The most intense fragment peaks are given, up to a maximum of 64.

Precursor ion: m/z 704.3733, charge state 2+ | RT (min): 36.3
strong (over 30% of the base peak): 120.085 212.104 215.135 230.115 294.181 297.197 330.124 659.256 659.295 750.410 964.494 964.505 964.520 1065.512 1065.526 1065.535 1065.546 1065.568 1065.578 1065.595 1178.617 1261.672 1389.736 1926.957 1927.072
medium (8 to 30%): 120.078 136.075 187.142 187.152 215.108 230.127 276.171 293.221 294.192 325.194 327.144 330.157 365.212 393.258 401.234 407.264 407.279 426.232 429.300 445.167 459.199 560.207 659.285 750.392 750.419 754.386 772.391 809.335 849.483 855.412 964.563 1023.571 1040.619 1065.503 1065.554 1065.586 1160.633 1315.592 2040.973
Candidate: GATLTDVDDLIFK
P(correct): 0.99
Not ruled out: none
Chemical formula: C63H102N14O22 | Theoretical neutral mass: 1406.7293 Da | Matched intensity: 31% | Cleavages seen: 8 of 12 | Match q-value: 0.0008 | Protein: Intermembrane lipid transfer protein VPS13C (VPS13C, Q709C8) | Species: Homo sapiens | Measured neutral mass: 1406.732 Da
Ion assignments:
120.078	F immonium
212.104	b3-H2O
230.115	b3
276.171	y2-H2O
294.181	y2
325.194	b4-H2O
330.124	internal DVD
407.264	y3
426.232	b5-H2O
750.410	y6
849.483	y7
964.494	y8
1065.546	y9
1160.633	y10-H2O
1178.617	y10
1261.672	b12

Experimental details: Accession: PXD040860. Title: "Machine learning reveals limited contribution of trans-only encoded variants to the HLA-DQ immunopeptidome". Sample origin: Homo sapiens. Recorded for this sample: run type: fraction series; strain: IHW09063; material: HLA-homozygous B lymphoblastoid cells; medium: RPMI with 15% fetal bovine serum and sodium pyruvate; extract: HLA-DQ-bound peptides (SPVL3 antibody affinity eluate); fraction: RP-HPLC fraction 25. Undigested sample; no protease applied. MS used: TripleTOF 5600.